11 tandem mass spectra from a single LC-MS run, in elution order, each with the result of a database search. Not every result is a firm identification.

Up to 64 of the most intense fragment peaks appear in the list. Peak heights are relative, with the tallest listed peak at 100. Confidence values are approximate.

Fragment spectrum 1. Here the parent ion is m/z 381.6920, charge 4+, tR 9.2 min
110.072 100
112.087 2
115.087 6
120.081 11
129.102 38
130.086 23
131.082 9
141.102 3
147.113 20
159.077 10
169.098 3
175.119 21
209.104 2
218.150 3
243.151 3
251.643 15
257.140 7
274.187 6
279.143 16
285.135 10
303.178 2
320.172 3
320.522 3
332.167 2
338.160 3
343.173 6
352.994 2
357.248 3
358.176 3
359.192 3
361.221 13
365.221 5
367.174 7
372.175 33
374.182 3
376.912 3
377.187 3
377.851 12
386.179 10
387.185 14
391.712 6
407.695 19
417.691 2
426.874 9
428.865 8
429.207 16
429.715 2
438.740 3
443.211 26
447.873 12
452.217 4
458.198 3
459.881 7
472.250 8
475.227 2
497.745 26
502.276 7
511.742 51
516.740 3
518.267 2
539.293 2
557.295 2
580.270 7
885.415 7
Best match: RRDD(me)ADAAHHFAK
Match confidence: very low, 35%
Alternative assignments: RRD(me)DADAAHHFAK (very low, 35%); R(me)RDDADAAHHFAK (very low, 10%); RR(me)DDADAAHHFAK (very low, 10%)
Peak assignments (best match):
110.072: immonium H
511.742: b9 2+
129.102: y1-H2O
372.175: b6 2+
443.211: b8 2+
130.086: y1-NH3
147.113: y1
407.695: b7 2+
279.143: b4 2+
251.643: y4 2+
387.185: b10 3+
120.081: immonium F
285.135: int. HF
502.276: y4
459.881: b12 3+
257.140: int. HF-CO
580.270: b10 2+
885.415: b8
365.221: y3
218.150: y2
320.172: y5 2+
377.187: p-H2O 4+
209.104: int. AH
112.087: immonium R-NH3

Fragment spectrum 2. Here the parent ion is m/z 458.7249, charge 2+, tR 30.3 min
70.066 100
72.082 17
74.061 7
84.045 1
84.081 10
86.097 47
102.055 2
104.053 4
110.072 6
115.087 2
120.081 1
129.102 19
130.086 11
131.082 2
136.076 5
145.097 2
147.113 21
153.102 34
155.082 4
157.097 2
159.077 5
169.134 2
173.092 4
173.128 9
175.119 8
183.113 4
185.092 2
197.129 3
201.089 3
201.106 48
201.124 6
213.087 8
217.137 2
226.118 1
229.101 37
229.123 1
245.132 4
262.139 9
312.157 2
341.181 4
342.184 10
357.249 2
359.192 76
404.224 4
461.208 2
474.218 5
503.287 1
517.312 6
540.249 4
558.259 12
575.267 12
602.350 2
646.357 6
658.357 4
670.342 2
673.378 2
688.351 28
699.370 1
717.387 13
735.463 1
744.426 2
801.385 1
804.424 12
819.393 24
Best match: PMLTDPDK
Match confidence: high, 99%
Elemental formula: C39H65N9O14S | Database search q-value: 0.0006
Peak assignments:
70.066: immonium P
359.192: y3
201.106: a2
86.097: immonium L/I
229.101: b2
688.351: y6
819.393: y7
147.113: y1
129.102: y1-H2O
575.267: y5
558.259: b5
130.086: y1-NH3
84.081: immonium K-NH3
342.184: b3
262.139: y2
213.087: int. DP
74.061: immonium T
474.218: y4
341.181: y3-H2O
104.053: immonium M
540.249: b5-H2O
245.132: int. ML
217.137: int. ML-CO
461.208: int. MLTD
185.092: int. DP-CO
670.342: y6-H2O
801.385: y7-H2O

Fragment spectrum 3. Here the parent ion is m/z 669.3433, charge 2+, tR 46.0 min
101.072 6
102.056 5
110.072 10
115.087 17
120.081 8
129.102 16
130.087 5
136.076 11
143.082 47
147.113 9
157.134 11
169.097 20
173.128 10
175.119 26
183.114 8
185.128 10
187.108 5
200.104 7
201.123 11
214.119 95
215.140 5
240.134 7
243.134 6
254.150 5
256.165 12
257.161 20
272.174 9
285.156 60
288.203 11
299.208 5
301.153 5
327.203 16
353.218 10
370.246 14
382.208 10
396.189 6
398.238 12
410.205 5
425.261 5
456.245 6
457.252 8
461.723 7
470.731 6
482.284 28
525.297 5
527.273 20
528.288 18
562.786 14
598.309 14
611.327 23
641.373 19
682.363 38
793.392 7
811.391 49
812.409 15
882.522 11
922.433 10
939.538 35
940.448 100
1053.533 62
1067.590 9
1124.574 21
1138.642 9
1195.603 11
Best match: unknown

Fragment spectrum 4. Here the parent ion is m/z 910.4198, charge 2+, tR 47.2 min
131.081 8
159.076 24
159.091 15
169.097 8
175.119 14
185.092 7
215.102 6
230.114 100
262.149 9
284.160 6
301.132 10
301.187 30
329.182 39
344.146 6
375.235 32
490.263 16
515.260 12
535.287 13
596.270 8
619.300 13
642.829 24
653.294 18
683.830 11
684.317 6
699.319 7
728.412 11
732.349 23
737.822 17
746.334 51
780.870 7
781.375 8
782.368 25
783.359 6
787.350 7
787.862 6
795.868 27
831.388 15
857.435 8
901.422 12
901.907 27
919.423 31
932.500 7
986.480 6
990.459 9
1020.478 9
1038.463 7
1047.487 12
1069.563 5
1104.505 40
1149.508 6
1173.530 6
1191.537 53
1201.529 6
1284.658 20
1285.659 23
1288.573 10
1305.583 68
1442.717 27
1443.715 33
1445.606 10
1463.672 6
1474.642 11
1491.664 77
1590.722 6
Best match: unidentified

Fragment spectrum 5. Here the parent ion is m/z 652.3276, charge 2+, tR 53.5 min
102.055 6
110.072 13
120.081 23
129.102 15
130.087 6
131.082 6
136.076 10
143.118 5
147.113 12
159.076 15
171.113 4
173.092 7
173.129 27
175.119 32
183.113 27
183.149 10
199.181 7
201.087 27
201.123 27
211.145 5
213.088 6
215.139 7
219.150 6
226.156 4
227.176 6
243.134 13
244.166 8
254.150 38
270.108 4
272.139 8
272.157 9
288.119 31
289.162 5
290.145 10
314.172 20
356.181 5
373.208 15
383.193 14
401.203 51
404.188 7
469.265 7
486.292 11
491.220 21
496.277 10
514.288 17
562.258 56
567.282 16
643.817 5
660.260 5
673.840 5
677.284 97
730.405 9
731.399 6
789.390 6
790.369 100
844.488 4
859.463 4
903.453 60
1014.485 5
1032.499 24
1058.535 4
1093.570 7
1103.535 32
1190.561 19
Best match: LSAELLDASN(deam)NR
Match confidence: low, 60%
Alternative assignments: LSAELLDASNN(deam)R (low, 40%)
Peak assignments (best match):
790.369: y7
677.284: y6
903.453: y8
562.258: y5
401.203: b4
254.150: b3-H2O
175.119: y1
1103.535: y10
288.119: int. SAE
183.113: b2-H2O
201.123: b2
173.129: a2
201.087: int. AE
1032.499: y9
491.220: y4
314.172: int. AEL
1190.561: y11
514.288: b5
159.076: int. SA
373.208: a4
383.193: b4-H2O
243.134: int. EL
486.292: a5
496.277: b5-H2O
272.157: b3
272.139: y2-NH3
244.166: a3
215.139: int. EL-CO
173.092: int. AE-CO
199.181: int. LL-CO
404.188: y3
102.055: immonium E
131.082: int. SA-CO
227.176: int. LL
289.162: y2
1014.485: y9-H2O
643.817: p-NH3 2+
660.260: y6-NH3
270.108: int. SAE-H2O

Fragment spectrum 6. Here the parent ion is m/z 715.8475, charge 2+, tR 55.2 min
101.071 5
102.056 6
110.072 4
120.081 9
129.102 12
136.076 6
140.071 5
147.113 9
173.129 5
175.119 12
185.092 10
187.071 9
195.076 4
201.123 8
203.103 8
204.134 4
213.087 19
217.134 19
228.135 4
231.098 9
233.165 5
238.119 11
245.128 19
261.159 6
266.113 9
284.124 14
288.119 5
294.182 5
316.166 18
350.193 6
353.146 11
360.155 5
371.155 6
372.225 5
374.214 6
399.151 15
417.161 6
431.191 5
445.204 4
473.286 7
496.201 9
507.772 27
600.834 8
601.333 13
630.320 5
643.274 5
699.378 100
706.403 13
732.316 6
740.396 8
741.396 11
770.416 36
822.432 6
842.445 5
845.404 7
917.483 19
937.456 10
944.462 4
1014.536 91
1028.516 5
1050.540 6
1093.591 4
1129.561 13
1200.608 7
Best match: no peptide assigned

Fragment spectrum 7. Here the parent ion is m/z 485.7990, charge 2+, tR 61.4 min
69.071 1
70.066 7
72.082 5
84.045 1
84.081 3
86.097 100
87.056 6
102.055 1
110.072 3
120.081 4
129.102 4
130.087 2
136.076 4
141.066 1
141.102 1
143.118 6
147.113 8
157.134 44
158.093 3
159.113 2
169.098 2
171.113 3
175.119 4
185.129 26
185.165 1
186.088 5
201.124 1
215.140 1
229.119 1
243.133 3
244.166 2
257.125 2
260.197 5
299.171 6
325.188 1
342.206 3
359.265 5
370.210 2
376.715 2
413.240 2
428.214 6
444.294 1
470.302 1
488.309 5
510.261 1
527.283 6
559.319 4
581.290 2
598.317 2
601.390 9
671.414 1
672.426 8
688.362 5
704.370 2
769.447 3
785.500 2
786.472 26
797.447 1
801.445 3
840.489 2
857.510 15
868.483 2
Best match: unknown

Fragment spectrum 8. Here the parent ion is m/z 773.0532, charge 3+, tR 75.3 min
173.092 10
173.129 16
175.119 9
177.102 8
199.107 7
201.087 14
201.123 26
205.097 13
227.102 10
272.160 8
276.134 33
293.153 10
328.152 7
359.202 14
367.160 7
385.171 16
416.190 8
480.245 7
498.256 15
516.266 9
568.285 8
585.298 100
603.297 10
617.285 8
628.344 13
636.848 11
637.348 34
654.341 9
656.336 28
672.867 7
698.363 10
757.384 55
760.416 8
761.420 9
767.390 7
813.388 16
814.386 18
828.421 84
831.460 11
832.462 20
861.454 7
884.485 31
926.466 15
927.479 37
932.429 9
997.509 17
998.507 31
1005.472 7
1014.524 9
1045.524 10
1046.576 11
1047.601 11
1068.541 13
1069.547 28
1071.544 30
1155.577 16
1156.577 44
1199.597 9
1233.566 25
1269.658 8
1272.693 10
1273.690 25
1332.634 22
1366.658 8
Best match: AE(me)STLSSLSDLQGSVATAPESPR
Match confidence: low, 45%
Peak assignments:
585.298: y5
828.421: y8
757.384: y7
1071.544: y11
656.336: y6
201.123: int. LS
173.129: int. LS-CO
385.171: b4-H2O
498.256: b5-H2O
359.202: y3
603.297: b6
227.102: int. PE
173.092: int. AT
293.153: y5 2+
175.119: y1
516.266: b5
1014.524: y10
1199.597: y12
272.160: int. VAT
1005.472: b10
199.107: int. PE-CO

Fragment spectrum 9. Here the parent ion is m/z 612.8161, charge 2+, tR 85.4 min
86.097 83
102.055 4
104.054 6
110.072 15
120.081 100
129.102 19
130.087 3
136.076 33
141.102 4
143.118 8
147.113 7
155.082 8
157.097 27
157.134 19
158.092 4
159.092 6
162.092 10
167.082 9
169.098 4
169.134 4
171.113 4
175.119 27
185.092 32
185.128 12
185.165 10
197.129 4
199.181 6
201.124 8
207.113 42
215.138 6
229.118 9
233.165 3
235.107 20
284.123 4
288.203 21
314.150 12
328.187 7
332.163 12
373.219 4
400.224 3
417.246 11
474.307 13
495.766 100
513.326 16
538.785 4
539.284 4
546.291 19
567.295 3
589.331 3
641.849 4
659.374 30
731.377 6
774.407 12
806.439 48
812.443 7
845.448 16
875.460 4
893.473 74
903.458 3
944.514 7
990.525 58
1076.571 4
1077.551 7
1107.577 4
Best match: no confident match

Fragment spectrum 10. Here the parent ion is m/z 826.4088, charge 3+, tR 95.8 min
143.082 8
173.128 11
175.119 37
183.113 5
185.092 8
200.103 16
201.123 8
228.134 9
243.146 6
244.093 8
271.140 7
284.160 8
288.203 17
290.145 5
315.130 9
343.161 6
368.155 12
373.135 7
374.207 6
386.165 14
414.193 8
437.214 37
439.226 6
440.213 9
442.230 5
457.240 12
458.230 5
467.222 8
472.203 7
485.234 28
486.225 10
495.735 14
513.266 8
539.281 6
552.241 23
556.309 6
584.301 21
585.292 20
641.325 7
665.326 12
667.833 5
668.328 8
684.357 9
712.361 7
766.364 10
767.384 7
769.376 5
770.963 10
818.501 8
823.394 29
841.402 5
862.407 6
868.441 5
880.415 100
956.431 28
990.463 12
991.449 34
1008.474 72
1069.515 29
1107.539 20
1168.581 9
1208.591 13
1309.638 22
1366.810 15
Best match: AAGADVVGAEDLVTTVQGGTIDFDR
Match confidence: high, 99%
Elemental formula: C105H169N29O40 | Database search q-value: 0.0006 | Cleavage: one end was not made by the enzyme
Peak assignments:
880.415: y8
1008.474: y9
437.214: y3
175.119: y1
991.449: y9-NH3
823.394: y7
1069.515: b12
956.431: b11
485.234: b6
552.241: y4
1309.638: y12
584.301: b7
1107.539: y10
200.103: b3
386.165: b5
495.735: y9-H2O 2+
1208.591: y11
990.463: y9-H2O
665.326: y5
457.240: a6
368.155: b5-H2O
173.128: int. VT-CO
1168.581: b13
315.130: int. AGAD
228.134: int. VQ
143.082: b2
467.222: b6-H2O
244.093: int. GAD
201.123: int. VT
712.361: b9
271.140: b4
641.325: b8
373.135: int. GAED
556.309: a7
243.146: a4
343.161: int. GADV
862.407: y8-H2O
290.145: y2
841.402: b10
183.113: int. VT-H2O

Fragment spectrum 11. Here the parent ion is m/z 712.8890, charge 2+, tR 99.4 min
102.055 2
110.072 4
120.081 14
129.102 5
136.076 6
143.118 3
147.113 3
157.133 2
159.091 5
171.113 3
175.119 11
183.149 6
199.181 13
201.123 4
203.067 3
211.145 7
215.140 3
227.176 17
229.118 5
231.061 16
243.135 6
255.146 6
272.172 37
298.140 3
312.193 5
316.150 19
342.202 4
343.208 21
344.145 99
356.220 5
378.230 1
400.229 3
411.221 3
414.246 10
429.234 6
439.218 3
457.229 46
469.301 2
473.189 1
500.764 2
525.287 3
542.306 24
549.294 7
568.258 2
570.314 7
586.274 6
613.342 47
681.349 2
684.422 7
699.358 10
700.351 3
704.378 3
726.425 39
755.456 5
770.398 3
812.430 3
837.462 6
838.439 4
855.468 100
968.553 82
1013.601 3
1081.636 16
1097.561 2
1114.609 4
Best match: unknown

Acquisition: The sample material stems from Methylocystis hydrogenophila. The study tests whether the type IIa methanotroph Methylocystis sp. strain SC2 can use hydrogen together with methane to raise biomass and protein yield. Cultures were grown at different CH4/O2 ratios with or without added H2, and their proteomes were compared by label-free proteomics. Conditions of this sample: strain: SC2; material: cells. Digestion was done with trypsin. Analysis was carried out on Q Exactive.